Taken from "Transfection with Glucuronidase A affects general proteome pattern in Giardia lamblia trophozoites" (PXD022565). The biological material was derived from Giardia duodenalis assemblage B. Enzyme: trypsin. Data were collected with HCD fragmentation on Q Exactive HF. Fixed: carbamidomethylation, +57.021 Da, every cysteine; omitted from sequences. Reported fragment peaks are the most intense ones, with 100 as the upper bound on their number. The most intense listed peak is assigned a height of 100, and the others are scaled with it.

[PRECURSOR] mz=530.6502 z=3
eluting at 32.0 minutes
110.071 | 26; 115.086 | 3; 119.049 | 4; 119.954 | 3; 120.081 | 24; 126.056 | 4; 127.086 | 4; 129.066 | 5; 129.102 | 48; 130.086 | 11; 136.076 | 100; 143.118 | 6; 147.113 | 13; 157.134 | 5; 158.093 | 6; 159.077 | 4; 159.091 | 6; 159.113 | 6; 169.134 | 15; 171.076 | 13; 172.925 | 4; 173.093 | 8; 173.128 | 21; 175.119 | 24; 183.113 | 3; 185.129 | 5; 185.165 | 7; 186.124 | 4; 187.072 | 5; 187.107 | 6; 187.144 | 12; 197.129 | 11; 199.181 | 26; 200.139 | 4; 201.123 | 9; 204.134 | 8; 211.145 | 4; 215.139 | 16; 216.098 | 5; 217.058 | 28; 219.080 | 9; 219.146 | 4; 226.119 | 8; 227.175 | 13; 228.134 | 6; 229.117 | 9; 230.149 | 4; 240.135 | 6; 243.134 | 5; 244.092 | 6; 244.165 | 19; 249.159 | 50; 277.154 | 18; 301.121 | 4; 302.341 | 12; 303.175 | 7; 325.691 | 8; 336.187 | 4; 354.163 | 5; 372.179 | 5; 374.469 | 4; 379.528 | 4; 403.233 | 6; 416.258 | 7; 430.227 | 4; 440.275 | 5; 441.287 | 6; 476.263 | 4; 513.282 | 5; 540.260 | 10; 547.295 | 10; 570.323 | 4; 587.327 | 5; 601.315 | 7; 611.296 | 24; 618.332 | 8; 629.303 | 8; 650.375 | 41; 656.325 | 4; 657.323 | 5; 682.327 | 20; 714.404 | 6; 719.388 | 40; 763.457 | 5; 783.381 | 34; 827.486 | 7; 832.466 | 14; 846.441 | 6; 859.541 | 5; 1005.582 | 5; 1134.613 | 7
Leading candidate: ILTKEEILPHIQR [near certain]
Formula: C72H124N20O20
Calculated monoisotopic mass: 1588.9301 Da
Error: -0.8 ppm
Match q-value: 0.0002
Organism: Giardia duodenalis
Marked peaks: 650.38 is y5, 199.18 is a2, 110.07 is imm. H, 175.12 is y1, 227.18 is b2, 325.69 is y5(2+), 827.49 is b7, 416.26 is y3, 303.18 is y2, 714.40 is b6, 158.09 is y1-NH3, 763.46 is y6, 1005.58 is y8